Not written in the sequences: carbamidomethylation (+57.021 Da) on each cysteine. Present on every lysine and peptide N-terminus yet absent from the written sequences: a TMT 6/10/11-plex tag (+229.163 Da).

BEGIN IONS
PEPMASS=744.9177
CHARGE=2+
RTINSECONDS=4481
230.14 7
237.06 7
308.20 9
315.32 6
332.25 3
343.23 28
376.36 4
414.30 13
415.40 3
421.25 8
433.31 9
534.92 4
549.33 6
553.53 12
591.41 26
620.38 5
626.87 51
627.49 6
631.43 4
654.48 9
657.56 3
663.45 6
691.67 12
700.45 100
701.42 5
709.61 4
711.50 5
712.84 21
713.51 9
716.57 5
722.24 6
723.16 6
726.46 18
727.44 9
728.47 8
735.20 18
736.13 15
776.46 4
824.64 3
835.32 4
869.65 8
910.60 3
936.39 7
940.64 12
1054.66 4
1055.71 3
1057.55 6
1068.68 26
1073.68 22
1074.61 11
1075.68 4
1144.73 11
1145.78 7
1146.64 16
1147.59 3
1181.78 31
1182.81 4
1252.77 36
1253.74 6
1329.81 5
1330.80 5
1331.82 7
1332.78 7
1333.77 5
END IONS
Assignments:
237.06 y2+
308.20 y3+
421.25 y4+
549.33 y5+
620.38 y6+
1146.64 y11+
343.23 b1+
553.53 b3+
654.48 b4+
869.65 b6+
940.64 b7+
1068.68 b8+
1181.78 b9+
1252.77 b10+
315.32 a1+
713.51 a5+
1147.59 y11+ iso1
1182.81 b9+ iso1
1253.74 b10+ iso1
Ranking:
#1 LPLTSQAQLAM[Oxidation]A - near certain
Modifications: oxidation on M11 | Elemental formula: C62[13C]4H114N15[15N]O20S | Theoretical neutral mass: 1487.8221 Da | Precursor mass error: -0.8 ppm | Bonds covered: 8 of 11 | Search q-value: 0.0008 | Species: Synechococcus elongatus | Specificity: one end was not made by the enzyme | Order not shown by the fragments: P2-L3, S5-Q6, M11-A12

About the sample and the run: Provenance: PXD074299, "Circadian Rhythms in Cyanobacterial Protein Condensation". Sample source (organism): Synechococcus elongatus PCC 7942 = FACHB-805. Enzyme used for proteolysis: trypsin. MS/MS on Orbitrap Fusion Lumos, fragmentation by CID. MS2 resolution: low (0.5 m/z tolerance).